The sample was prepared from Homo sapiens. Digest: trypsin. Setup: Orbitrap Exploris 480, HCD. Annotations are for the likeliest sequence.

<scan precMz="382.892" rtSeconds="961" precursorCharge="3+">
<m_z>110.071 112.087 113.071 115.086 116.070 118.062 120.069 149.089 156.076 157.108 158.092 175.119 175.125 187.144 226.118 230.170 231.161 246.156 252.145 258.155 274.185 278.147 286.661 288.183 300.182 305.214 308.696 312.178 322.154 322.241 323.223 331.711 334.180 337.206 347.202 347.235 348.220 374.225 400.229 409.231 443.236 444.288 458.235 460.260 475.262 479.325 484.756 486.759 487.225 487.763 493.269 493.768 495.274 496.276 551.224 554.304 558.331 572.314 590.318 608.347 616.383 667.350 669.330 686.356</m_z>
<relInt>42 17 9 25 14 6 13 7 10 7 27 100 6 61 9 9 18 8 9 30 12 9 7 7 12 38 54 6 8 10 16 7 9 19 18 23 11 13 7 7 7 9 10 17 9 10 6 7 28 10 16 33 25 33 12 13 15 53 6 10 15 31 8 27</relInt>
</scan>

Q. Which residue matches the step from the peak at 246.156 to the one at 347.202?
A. A residue mass of 101.048, that of threonine (T), matches the observed gap of 101.046.

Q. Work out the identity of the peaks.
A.
mz,ion
175.12,y1
246.16,y2
347.20,y3
475.26,y4
572.31,y5
286.66,y5²⁺
686.36,y6
231.16,b1²⁺
288.18,b2²⁺
157.11,y1-H2O
158.09,y1-NH3
458.24,y4-NH3
554.30,y5-H2O
278.15,y5-NH3²⁺
669.33,y6-NH3
558.33,b2-NH3
112.09,R-NH3 immonium
305.21,intact tag

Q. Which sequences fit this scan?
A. {"(+304.21)-RNPQTAR": "99%"}

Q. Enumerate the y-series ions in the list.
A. y1, y2, y3, y4, y5 and y6.

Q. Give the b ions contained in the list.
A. b1 and b2.

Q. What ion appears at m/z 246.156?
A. m/z 246.156 is due to y2, that is, the last 2 residues (AR), charge 1+.